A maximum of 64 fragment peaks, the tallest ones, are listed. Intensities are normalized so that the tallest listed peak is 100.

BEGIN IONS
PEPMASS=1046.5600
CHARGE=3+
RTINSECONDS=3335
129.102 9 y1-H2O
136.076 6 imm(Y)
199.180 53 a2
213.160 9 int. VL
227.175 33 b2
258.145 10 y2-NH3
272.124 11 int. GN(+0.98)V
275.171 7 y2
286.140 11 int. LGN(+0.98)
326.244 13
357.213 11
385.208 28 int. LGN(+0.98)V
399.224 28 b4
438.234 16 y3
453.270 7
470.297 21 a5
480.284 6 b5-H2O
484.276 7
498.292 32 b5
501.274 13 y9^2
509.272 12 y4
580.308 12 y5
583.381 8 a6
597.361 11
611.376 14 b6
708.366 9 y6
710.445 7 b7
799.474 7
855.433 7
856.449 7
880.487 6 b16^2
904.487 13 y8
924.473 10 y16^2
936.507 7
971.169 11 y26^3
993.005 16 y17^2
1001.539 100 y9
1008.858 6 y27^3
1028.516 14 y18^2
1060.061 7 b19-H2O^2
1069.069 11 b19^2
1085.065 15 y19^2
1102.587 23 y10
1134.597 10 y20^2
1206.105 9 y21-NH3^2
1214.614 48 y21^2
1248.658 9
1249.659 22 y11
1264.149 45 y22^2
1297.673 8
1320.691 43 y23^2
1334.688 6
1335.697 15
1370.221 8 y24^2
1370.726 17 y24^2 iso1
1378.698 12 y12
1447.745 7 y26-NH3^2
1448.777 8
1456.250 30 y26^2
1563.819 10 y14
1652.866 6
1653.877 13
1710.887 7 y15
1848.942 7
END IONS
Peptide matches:
  LLGN(+0.98)VLVC(+57.02)VLAHHFGKEFTPPVQAAYQK, near certain
Modifications: deamidation on N4 and carbamidomethylation on C8 | Chemical formula: C146H225N37O38S | Theoretical neutral mass: 3136.6532 Da | Mass error: +1.6 ppm | Bonds covered: 23 of 27 | Source protein: Hemoglobin subunit beta (HBB, P68871) | Residues: 106-133 | Organism: Homo sapiens

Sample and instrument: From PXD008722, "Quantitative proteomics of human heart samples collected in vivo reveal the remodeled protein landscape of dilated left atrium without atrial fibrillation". Origin (species): Homo sapiens. Cleavage enzyme: trypsin. Peptides were fragmented with HCD and the spectra were recorded on Q Exactive.